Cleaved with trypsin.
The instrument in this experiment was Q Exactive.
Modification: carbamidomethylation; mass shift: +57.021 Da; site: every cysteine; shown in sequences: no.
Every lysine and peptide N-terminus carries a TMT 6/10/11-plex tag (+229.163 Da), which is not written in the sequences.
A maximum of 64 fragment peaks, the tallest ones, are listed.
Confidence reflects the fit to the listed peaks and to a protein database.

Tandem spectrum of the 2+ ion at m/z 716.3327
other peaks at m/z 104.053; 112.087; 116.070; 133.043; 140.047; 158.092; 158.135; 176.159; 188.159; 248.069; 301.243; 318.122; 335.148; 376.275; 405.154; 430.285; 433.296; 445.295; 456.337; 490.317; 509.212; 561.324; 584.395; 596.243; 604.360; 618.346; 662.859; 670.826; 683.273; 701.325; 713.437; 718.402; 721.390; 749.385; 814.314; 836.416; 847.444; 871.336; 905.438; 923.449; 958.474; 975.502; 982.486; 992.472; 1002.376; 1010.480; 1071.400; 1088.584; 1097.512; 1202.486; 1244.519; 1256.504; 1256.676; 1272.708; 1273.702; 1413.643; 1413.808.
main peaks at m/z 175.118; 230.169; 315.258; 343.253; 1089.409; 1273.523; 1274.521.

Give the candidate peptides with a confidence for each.
LSMGMSSSSCR
Confidence in the match: 0.99

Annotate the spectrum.
104.053	immonium M
112.087	immonium R-NH3
133.043	immonium C(cam)
158.092	y1-NH3
175.118	y1
230.169	intact tag
315.258	a1
318.122	y2-NH3
335.148	y2
343.253	b1
405.154	y3-NH3
430.285	b2
509.212	y4
561.324	b3
596.243	y5
618.346	b4
683.273	y6
721.390	a5
749.385	b5
814.314	y7
836.416	b6
871.336	y8
905.438	b7-H2O
923.449	b7
982.486	a8
992.472	b8-H2O
1002.376	y9
1010.480	b8
1071.400	y10-H2O
1089.409	y10
1097.512	b9

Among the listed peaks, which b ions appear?
b1, b2, b3, b4, b5, b6, b7, b8 and b9.

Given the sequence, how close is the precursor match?
Computed m/z 716.3332, giving -0.7 ppm error.

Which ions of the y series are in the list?
y1, y2, y4, y5, y6, y7, y8, y9 and y10.